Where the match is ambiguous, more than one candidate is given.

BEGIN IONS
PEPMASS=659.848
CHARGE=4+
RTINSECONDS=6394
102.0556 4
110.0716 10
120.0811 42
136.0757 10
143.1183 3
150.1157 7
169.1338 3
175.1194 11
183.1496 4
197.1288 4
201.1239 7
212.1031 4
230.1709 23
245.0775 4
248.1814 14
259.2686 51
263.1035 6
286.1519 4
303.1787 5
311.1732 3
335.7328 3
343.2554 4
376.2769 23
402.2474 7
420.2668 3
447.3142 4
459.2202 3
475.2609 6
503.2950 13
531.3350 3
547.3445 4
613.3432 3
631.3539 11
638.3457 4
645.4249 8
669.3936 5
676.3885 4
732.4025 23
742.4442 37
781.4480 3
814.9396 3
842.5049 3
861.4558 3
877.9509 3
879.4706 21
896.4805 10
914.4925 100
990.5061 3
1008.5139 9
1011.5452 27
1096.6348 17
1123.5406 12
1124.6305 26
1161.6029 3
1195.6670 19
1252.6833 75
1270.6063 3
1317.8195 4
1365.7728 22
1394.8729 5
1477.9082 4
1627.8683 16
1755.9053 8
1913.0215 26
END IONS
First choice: [+229.1629]-RIQN[+0.9840]GDPIAGLFDEFTQTVQR at M+1
Chance of being right: 0.90
Close rivals: nothing close
Chemical formula: C113[13C]4H184N31[15N]O37; Calculated mass: 2634.3605 Da; Matched intensity: 70%; Backbone bonds with an ion: 16 of 20; From protein: Probable spore germination lipoprotein YhcN (yhcN, P54598); Residues: 163-183; Organism: Bacillus subtilis; Precursor neutral mass: 2635.363 Da (M+1 peak); Order taken from the database: R1-N4, G5-D6
Annotation:
immonium E 102.0556
immonium F 120.0811
y1 175.1194
int(TV) 201.1239
tag ion 230.1709
int(DE) 245.0775
int(FD) 263.1035
y2-NH3 286.1519
y2 303.1787
y3 402.2474
y4 503.2950
y5-H2O 613.3432
y5 631.3539
y6 732.4025
b4 742.4442
b5-H2O 781.4480
y15²⁺ 861.4558
y7 879.4706
b6-H2O 896.4805
b6 914.4925
y8-H2O 990.5061
y8 1008.5139
b7 1011.5452
a8 1096.6348
y9 1123.5406
b8 1124.6305
b9 1195.6670
b10 1252.6833
y10 1270.6063
b11 1365.7728
b13 1627.8683

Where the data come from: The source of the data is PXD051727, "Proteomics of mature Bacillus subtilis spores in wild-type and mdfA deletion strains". Sample from Bacillus subtilis PY79. Conditions of this sample: strain: PY79; material: mature spores; extract: high pH reversed-phase peptide fraction; fraction: 6. Enzyme used for proteolysis: trypsin. Data acquired on Orbitrap Fusion.